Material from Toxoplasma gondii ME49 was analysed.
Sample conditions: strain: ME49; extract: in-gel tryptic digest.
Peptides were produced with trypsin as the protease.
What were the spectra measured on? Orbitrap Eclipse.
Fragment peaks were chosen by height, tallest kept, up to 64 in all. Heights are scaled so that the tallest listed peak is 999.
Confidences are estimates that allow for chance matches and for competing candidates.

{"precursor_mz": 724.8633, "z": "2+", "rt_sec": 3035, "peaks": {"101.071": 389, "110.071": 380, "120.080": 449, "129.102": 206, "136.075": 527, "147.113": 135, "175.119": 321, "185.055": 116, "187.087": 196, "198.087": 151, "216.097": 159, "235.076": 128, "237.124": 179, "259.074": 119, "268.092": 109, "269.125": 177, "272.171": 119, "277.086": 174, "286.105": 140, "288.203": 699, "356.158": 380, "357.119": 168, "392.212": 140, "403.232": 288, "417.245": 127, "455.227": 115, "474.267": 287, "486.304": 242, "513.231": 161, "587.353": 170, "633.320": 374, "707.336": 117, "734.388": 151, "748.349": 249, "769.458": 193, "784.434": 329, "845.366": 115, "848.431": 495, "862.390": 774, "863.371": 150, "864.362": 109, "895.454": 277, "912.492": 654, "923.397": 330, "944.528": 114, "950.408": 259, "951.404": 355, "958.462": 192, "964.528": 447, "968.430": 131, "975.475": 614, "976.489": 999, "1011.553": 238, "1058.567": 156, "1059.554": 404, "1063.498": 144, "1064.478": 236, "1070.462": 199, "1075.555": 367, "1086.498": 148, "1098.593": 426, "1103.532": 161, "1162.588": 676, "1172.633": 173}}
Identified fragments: y1 +R at 175.119 | y2 +L at 288.203 | y3 +D at 403.232 | y4 +A at 474.267 | y5 +L at 587.353 | y6 +M[+15.9949] at 734.388 | y7 +N at 848.431 | y8 +Q at 976.489 | y9 +V at 1075.555 | y10 +S at 1162.588 | y7-CH4SO at 784.434 | y8-CH4SO at 912.492 | y9-CH4SO at 1011.553 | y10-CH4SO at 1098.593 | b3-H2O at 269.125 | b4-H2O at 356.158 | b5-H2O at 455.227 | Imm-Q at 101.071
Putative IDs:
  ASQSVQNM[+15.9949]LADLR (confidence 99%)
Mods: oxidation on M8
Molecular formula: C58H101N19O22S
Monoisotopic mass: 1447.7089 Da
Explained intensity: 40%
Bond coverage: 10 of 12
Protein match: Ribosome production factor 2 homolog (TGME49_232520, A0A125YQE2)
Protein's organism: Toxoplasma gondii
Measured neutral mass: 1447.712 Da